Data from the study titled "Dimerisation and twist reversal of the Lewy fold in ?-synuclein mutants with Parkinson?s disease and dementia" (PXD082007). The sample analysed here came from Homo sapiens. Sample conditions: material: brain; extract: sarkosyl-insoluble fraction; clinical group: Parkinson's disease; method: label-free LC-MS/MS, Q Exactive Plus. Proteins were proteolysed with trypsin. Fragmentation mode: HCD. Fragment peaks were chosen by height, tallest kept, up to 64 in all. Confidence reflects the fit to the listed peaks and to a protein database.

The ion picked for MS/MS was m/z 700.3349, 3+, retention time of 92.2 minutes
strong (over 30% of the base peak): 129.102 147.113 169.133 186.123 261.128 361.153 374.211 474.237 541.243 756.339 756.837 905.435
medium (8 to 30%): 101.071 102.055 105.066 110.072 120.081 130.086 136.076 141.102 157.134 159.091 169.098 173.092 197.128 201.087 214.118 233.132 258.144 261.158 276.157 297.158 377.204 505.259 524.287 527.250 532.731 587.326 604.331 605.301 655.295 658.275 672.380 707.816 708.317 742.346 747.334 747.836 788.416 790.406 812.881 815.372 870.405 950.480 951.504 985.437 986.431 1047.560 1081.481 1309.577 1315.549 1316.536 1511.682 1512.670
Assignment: KELVHDDEDIDWVQTEK
Probability: 0.99
Competing matches: none in contention
Mods: none | Molecular formula: C91H139N23O34 | Intensity explained: 31% | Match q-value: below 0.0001 | Protein match: Protein kinase C zeta type (PRKCZ, Q05513) | Location: 285-301 | Organism: Homo sapiens | Precursor neutral mass: 2097.983 Da | Order taken from the database: K1-E2, L3-D9
Fragment ions:
  101.07 immonium Q
  102.06 immonium E
  110.07 immonium H
  129.10 y(1)-H2O
  130.09 y(1)-NH3
  147.11 y(1)
  159.09 immonium W
  258.14 b(2)
  276.16 y(2)
  377.20 y(3)
  505.26 y(4)
  532.73 b(9)-NH3 2+
  541.24 b(9) 2+
  604.33 y(5)
  655.30 b(11) 2+
  790.41 y(6)
  905.44 y(7)
  1081.48 b(9)
  1309.58 b(11)
Further peaks fit a co-eluting peptide: NVM[Oxidation]LLPVGSADDGAHSQNEK, 3+, precursor 700.00. Ions: b(2) 214.12, b(3) 361.15, b(4) 474.24, y(6) 742.35, y(8) 870.41, y(9) 985.44, y(13) 1315.55